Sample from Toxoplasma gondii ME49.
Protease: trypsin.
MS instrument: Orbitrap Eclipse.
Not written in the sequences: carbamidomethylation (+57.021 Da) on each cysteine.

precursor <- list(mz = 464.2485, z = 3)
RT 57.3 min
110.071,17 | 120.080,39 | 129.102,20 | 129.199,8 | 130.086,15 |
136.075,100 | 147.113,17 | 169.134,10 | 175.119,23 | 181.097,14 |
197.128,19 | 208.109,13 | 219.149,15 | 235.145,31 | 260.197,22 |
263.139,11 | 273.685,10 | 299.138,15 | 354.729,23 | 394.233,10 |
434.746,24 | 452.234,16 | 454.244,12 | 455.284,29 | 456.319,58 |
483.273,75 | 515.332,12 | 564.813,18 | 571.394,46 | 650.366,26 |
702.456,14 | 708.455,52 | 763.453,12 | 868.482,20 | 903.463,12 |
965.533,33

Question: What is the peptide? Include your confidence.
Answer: VYYPCHGLLLR - confident

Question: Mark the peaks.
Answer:
mz,ion
110.07,immonium H
136.08,immonium Y
175.12,y1
235.15,a2
263.14,b2
354.73,y6++
434.75,y7++
483.27,y8++
571.39,y5
708.46,y6
868.48,y7
965.53,y8

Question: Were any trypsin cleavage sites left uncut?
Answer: It has none.

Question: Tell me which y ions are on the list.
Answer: y1, y5, y6, y7 and y8.

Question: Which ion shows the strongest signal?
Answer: The ion immonium Y gives the peak at m/z 136.075; it corresponds to the immonium ion of tyrosine.